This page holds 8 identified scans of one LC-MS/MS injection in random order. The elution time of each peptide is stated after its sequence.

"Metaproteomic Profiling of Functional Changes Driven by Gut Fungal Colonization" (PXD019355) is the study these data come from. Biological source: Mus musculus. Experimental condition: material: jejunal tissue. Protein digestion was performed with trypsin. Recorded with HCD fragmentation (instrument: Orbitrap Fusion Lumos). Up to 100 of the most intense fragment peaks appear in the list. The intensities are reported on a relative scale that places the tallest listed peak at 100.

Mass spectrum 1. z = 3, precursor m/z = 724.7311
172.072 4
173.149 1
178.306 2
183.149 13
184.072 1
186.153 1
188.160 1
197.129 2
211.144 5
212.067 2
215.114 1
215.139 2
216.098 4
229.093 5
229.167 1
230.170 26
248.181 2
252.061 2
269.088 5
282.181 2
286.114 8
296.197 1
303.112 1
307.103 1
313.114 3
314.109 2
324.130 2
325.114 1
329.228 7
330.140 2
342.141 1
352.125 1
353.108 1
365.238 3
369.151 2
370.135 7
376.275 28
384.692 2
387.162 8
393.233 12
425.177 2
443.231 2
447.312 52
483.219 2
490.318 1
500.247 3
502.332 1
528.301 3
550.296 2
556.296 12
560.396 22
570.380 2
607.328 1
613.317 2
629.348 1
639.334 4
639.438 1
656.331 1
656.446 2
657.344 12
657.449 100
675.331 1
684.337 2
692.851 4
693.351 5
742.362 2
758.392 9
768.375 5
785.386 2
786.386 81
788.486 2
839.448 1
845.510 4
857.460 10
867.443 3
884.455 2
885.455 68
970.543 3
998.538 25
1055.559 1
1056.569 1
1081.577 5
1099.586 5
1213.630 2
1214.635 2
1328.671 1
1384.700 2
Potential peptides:
  (+229.16)-YYTEVITNNGMPLAK(+229.16), 99%
Marked peaks:
ion	m/z
int. NG	172.072
int. PL-28	183.149
int. IT-18	197.129
int. PL	211.144
int. IT	215.139
int. TN	216.098
int. NN	229.093
tag ion	230.170
int. PLA	282.181
int. NNG	286.114
int. NGM	303.112
y4^2	329.228
int. TNN	330.140
a1	365.238
y1	376.275
int. TNNG	387.162
b1	393.233
y2	447.312
a2	528.301
b2	556.296
y3	560.396
a3	629.348
b3-18	639.334
y4-18	639.438
b3	657.344
y4	657.449
a4	758.392
b4-18	768.375
b4	786.386
y5	788.486
y6	845.510
a5	857.460
b5-18	867.443
b5	885.455
a6	970.543
b6	998.538
y8-17	1056.569
b7-18	1081.577
b7	1099.586
b8	1213.630
b8 iso1	1214.635
b10	1384.700
Elution time: 99.5 minutes

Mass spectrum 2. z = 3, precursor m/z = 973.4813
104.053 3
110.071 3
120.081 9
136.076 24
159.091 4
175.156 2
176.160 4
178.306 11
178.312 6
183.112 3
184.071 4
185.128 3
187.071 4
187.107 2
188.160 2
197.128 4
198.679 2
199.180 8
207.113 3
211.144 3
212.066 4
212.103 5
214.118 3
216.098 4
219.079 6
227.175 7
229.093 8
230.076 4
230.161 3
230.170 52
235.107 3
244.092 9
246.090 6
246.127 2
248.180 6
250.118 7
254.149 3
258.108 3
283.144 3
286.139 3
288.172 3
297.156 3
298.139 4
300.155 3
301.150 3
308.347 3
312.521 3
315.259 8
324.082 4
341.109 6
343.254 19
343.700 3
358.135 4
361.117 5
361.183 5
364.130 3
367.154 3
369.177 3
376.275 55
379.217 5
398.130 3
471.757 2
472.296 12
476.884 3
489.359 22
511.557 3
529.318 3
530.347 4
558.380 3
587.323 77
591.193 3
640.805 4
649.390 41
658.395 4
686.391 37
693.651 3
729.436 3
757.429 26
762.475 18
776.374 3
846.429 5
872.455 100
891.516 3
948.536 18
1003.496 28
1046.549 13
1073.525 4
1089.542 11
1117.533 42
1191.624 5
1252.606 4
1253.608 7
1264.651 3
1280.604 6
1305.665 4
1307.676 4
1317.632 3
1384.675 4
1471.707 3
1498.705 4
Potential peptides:
  (+229.16)-LEDVADMNYFSVNNEGEIC(+57.02)IK(+229.16), 99%
Marked peaks:
ion	m/z
M immonium	104.053
F immonium	120.081
Y immonium	136.076
int. AD	187.071
int. SV	187.107
int. FS-28	207.113
int. VN	214.118
int. NE-28	216.098
int. NN	229.093
tag ion	230.170
int. FS	235.107
int. NE	244.092
int. MN	246.090
int. DVA	286.139
int. GEI	300.155
int. SVN	301.150
a1	315.259
b1	343.254
int. NNE	358.135
int. DMN	361.117
y1	376.275
b2	472.296
y2	489.359
b3	587.323
y3	649.390
a4	658.395
b4	686.391
a5	729.436
b5	757.429
y4	762.475
b6	872.455
y5	891.516
y6	948.536
b7	1003.496
a8	1089.542
b8	1117.533
y8	1191.624
a9	1252.606
b9	1280.604
y9	1305.665
Elution time: 121.2 minutes

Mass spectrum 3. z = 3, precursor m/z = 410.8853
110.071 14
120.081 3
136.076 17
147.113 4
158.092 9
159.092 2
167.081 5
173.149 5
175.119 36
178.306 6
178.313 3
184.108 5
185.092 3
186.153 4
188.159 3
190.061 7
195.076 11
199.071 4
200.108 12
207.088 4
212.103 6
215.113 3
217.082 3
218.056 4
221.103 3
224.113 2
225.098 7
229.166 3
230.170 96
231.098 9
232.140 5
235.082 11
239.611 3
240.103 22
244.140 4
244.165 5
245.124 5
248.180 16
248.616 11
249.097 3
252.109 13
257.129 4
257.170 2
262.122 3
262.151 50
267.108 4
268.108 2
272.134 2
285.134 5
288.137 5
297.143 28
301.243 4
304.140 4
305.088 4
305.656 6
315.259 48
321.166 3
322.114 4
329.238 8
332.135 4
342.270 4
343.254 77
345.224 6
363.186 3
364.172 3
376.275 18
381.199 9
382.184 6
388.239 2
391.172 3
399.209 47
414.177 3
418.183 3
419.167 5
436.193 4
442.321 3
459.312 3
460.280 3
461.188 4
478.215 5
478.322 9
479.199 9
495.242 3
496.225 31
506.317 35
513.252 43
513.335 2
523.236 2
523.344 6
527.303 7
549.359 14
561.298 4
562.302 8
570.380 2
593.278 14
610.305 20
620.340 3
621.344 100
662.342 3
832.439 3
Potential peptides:
  (+229.16)-IYDPNHSR, 99%
Marked peaks:
ion	m/z
H immonium	110.071
Y immonium	136.076
y1-17	158.092
y1	175.119
int. PN-28	184.108
y3^2	200.108
int. HS-18	207.088
int. PN	212.103
int. NH-28	224.113
int. HS	225.098
tag ion	230.170
y2-18	244.140
y2-17	245.124
y4-17^2	248.616
int. NH	252.109
y4^2	257.129
y2	262.151
y5-17^2	297.143
y5^2	305.656
a1	315.259
b1	343.254
y3-18	381.199
y3-17	382.184
y3	399.209
int. PNHS	436.193
a2	478.322
y4-18	495.242
y4-17	496.225
b2	506.317
y4	513.252
y5-17	593.278
y5	610.305
b3	621.344
b5	832.439
Elution time: 24.0 minutes

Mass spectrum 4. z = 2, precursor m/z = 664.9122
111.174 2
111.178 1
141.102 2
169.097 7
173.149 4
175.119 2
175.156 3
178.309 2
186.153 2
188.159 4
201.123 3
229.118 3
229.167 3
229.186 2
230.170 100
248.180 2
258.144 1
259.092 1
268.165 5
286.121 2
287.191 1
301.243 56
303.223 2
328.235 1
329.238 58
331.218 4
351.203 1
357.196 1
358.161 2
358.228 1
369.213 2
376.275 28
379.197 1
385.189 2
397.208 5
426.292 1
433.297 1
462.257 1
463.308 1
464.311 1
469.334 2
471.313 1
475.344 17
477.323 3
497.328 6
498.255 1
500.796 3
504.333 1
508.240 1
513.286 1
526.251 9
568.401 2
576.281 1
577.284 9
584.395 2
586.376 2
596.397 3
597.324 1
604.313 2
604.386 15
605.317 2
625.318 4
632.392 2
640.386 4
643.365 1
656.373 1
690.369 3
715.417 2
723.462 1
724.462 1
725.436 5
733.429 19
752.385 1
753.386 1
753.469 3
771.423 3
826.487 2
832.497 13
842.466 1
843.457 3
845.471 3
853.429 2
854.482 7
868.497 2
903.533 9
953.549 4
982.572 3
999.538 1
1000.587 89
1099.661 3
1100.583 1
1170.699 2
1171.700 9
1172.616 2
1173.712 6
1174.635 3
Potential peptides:
  (+229.16)-VPAVEEVK(+229.16), 99%
Marked peaks:
ion	m/z
int. PA-28	141.102
int. PA	169.097
int. VE-28	201.123
int. VE	229.118
tag ion	230.170
int. EE	259.092
int. PAV	268.165
a1	301.243
b1	329.238
int. VEE	358.161
y1	376.275
int. PAVE	397.208
b2	426.292
a3	469.334
y2	475.344
b3	497.328
y7^2	500.796
int. PAVEE	526.251
a4	568.401
y3-18	586.376
b4	596.397
y3	604.386
int. PAVEEV	625.318
y4-18	715.417
b5	725.436
y4	733.429
a6	826.487
y5	832.497
b6	854.482
y6	903.533
b7	953.549
y7-18	982.572
y7	1000.587
Elution time: 66.1 minutes

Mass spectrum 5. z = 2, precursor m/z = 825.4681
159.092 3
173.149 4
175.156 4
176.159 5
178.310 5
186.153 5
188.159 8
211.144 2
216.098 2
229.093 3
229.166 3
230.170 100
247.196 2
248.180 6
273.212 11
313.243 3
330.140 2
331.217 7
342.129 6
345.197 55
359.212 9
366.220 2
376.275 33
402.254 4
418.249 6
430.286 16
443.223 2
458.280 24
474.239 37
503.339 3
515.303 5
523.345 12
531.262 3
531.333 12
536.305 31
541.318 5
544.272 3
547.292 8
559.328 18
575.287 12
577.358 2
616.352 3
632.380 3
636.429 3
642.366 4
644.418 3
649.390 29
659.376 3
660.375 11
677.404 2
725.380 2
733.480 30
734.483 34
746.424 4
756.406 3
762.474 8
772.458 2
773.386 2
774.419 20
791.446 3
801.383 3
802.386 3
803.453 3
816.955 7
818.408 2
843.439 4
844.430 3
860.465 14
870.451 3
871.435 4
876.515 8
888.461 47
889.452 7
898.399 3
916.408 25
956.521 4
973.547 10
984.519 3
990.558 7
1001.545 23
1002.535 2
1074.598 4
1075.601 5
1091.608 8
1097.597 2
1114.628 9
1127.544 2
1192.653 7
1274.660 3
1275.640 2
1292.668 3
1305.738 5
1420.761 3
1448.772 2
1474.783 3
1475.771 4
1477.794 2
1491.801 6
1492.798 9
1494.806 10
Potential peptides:
  (+229.16)-DLTTNNILC(+57.02)K(+229.16), 99%
Marked peaks:
ion	m/z
int. TN	216.098
int. NN	229.093
tag ion	230.170
int. TNN	330.140
b1	345.197
y1	376.275
a2	430.286
int. TNNI	443.223
b2	458.280
a3	531.333
y2	536.305
b3-18	541.318
b3	559.328
a4	632.380
b4-18	642.366
y3	649.390
b4	660.375
a5	746.424
b5-18	756.406
y4	762.474
b5	774.419
precursor-17^2	816.955
a6	860.465
b6-18	870.451
b6-17	871.435
y5	876.515
b6	888.461
a7	973.547
b7-17	984.519
y6	990.558
b7	1001.545
y7	1091.608
b8-17	1097.597
b8	1114.628
y8	1192.653
b9	1274.660
y9	1305.738
Probably mixed in: (+229.16)-EDTPEDPLFK(+229.16) [z=2] - b2 474.239, y2 523.345, b3 575.287, y3 636.429, y4 733.480, b5 801.383, b6 916.408, y7 1074.598
Elution time: 82.3 minutes

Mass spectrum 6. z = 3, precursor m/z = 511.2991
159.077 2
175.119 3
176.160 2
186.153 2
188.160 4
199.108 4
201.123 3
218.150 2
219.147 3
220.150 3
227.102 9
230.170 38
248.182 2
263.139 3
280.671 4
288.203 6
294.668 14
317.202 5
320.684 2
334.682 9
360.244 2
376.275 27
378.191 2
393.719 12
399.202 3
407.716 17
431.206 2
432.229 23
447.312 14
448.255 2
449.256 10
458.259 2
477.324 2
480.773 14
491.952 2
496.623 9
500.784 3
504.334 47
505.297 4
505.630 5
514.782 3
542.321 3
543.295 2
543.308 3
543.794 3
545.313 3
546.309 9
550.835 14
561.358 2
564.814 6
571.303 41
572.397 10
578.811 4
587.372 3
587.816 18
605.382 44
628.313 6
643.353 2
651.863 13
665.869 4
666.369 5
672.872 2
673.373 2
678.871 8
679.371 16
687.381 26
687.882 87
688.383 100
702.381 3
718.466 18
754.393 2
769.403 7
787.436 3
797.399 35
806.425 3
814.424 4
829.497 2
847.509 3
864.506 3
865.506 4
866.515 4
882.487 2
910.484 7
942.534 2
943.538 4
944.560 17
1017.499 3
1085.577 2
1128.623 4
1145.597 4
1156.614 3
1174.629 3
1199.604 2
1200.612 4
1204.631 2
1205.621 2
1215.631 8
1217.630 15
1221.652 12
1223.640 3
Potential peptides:
  (+229.16)-SDRPELTGAK(+229.16), 99%
Marked peaks:
ion	m/z
tag ion	230.170
b3^2	294.668
b1	317.202
b4-17^2	334.682
y1	376.275
b5-17^2	399.202
b5^2	407.716
b2	432.229
y2	447.312
y3	504.334
precursor-18^3	505.297
precursor-18^3 iso1	505.630
b7^2	514.782
y8-17^2	542.321
b8^2	543.295
b8^2 iso1	543.794
y8^2	550.835
b3-17	571.303
b9^2	578.811
y4-18	587.372
y4	605.382
y5	718.466
b5-17	797.399
b5	814.424
y6-18	829.497
y6	847.509
b6-17	910.484
y7	944.560
b8	1085.577
a9	1128.623
b9	1156.614
Elution time: 33.3 minutes

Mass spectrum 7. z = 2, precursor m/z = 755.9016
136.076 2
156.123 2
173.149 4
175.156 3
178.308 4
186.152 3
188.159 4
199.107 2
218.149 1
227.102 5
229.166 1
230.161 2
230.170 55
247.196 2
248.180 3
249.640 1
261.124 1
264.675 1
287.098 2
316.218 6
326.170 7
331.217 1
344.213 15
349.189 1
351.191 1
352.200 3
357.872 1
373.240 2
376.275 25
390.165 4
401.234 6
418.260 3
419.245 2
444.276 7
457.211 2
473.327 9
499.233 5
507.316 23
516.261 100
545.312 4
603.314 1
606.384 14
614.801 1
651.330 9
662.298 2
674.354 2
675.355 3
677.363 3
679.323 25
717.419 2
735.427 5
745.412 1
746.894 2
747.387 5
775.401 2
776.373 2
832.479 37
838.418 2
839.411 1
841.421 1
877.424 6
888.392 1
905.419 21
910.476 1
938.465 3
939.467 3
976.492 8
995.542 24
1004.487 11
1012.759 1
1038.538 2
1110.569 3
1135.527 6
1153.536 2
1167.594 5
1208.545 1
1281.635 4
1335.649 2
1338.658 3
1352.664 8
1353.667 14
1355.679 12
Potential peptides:
  (+229.16)-NGDYPEVMK(+229.16), 99%
Marked peaks:
ion	m/z
Y immonium	136.076
int. PE-28	199.107
int. PE	227.102
tag ion	230.170
int. YP	261.124
a1	316.218
int. PEV	326.170
b1	344.213
a2	373.240
y1	376.275
int. YPE	390.165
b2	401.234
int. PEVM	457.211
b3-17	499.233
y2	507.316
b3	516.261
y3	606.384
a4	651.330
b4-17	662.298
b4	679.323
y4-18	717.419
y4	735.427
precursor-18^2	746.894
precursor-17^2	747.387
b5	776.373
y5	832.479
a6	877.424
b6-17	888.392
b6	905.419
a7	976.492
y6	995.542
b7	1004.487
y7	1110.569
b8	1135.527
y8	1167.594
Elution time: 61.4 minutes

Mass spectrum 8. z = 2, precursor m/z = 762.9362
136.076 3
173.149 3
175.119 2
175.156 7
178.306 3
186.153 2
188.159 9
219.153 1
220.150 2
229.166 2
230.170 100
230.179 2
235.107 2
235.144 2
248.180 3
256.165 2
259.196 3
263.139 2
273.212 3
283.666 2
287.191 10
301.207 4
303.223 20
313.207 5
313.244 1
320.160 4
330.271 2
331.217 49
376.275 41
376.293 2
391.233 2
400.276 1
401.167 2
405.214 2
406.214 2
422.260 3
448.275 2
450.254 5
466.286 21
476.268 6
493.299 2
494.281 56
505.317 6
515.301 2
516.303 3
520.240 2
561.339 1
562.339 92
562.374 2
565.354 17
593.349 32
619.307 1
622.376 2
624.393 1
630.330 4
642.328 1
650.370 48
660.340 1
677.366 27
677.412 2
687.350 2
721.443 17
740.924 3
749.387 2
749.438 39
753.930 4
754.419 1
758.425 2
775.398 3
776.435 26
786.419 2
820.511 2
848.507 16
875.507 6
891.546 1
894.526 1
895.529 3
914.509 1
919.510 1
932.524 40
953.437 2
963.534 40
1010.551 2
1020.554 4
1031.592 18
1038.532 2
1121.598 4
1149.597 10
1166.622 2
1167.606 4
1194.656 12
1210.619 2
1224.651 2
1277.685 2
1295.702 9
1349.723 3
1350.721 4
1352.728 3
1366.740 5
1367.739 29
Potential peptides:
  (+229.16)-TYVGVVDGEK(+229.16), 99%
Marked peaks:
ion	m/z
Y immonium	136.076
tag ion	230.170
int. YV-28	235.144
int. VGV	256.165
int. YV	263.139
a1	303.223
int. YVG	320.160
b1	331.217
y1	376.275
int. VDGE	401.167
a2	466.286
b2-18	476.268
b2	494.281
y2	505.317
y8^2	516.303
y3	562.339
a3	565.354
b3	593.349
a4	622.376
b4	650.370
y4-17	660.340
y4	677.366
a5	721.443
b5	749.438
precursor-18^2	753.930
precursor-17^2	754.419
y5-18	758.425
y5	776.435
a6	820.511
b6	848.507
y6	875.507
y7-18	914.509
y7	932.524
b7	963.534
b8	1020.554
y8	1031.592
a9	1121.598
b9	1149.597
y9	1194.656
Elution time: 65.9 minutes